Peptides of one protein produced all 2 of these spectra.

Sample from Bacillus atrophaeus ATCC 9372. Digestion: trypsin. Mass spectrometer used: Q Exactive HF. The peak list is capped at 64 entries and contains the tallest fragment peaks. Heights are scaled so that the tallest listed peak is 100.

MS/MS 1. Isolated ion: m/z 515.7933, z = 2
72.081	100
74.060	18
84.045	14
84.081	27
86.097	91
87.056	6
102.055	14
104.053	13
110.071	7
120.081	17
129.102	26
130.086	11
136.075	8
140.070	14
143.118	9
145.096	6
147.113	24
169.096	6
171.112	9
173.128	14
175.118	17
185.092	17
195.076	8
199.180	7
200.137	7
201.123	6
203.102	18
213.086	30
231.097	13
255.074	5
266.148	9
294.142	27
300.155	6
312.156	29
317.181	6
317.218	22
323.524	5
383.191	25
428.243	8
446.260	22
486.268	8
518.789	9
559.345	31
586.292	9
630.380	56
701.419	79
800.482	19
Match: ETVAAIEGLK
Match confidence: 99%
Competing matches: none in contention
Peak identities:
m/z 147.113: y1
m/z 317.218: y3
m/z 446.260: y4
m/z 559.345: y5
m/z 630.380: y6
m/z 701.419: y7
m/z 800.482: y8
m/z 231.097: b2
m/z 129.102: y1-H2O
m/z 130.086: y1-NH3
m/z 213.086: b2-H2O
m/z 312.156: b3-H2O
m/z 383.191: b4-H2O
m/z 102.055: a1
m/z 203.102: a2
m/z 143.118: internal VA-CO
m/z 171.112: internal VA
m/z 173.128: internal TV-CO
m/z 201.123: internal TV
m/z 300.155: internal IEG
m/z 72.081: V immonium
m/z 74.060: T immonium
m/z 84.045: E-H2O immonium
m/z 84.081: K-NH3 immonium
m/z 86.097: L/I immonium

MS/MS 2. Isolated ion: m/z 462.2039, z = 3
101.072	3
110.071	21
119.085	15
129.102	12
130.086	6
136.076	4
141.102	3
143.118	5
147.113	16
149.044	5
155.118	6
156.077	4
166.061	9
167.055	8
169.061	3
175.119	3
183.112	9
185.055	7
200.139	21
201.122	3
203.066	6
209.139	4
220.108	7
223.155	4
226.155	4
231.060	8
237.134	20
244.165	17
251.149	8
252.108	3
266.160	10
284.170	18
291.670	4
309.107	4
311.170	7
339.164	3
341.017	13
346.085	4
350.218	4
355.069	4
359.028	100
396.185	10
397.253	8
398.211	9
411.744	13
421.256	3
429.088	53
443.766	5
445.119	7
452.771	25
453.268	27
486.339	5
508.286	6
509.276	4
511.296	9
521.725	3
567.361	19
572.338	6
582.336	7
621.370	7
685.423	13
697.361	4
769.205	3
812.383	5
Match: NLDDDDDALNHK
Match confidence: 99%
Competing matches: none in contention
Peak identities:
m/z 147.113: y1
m/z 284.170: y2
m/z 398.211: y3
m/z 511.296: y4
m/z 582.336: y5
m/z 291.670: y5 2+
m/z 697.361: y6
m/z 812.383: y7
m/z 521.725: y9 2+
m/z 129.102: y1-H2O
m/z 130.086: y1-NH3
m/z 266.160: y2-H2O
m/z 200.139: a2
m/z 110.071: H immonium

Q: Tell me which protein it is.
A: Stress response protein (BATR1942_11935, A0ABM5LZG3).

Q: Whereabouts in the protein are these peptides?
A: ETVAAIEGLK (14-23), NLDDDDDALNHK (270-281).

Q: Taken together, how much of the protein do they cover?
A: They account for 22 of the protein's 281 residues (8%).